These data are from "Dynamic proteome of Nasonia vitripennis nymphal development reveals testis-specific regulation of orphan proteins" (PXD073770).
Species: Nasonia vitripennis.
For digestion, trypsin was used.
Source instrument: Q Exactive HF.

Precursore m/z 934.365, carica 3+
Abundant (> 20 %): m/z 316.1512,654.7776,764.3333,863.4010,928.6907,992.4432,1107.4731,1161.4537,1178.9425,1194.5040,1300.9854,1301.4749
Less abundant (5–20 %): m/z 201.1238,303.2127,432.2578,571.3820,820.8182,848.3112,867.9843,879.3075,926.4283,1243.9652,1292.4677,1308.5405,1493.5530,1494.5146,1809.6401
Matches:
- SIDEC(+57.02)NGRNDC(+57.02)GDNSDEVGC(+57.02)DEKR (near certain, 99%)
PTMs: carbamidomethylation on C5, carbamidomethylation on C11 and carbamidomethylation on C20; Molecular formula: C103H165N37O49S3; Monoisotopic mass: 2800.0719 Da; Bonds covered: 12 of 23; Taxon: Nasonia vitripennis; Order not fixed by the main ion series: S1-I2, C5-D10, C11-D13, G19-D21, K23-R24
Explained peaks:
m/z 201.1238: b2
m/z 303.2127: y2
m/z 316.1512: b3
m/z 432.2578: y3
m/z 654.7776: y11 2+
m/z 764.3333: y6
m/z 820.8182: y14 2+
m/z 863.4010: y7
m/z 928.6907: p-NH3 3+
m/z 992.4432: y8
m/z 1107.4731: y9
m/z 1161.4537: b10
m/z 1178.9425: y20 2+
m/z 1194.5040: y10
m/z 1292.4677: y22-NH3 2+
m/z 1300.9854: y22 2+
m/z 1308.5405: y11
m/z 1493.5530: b13
m/z 1809.6401: b16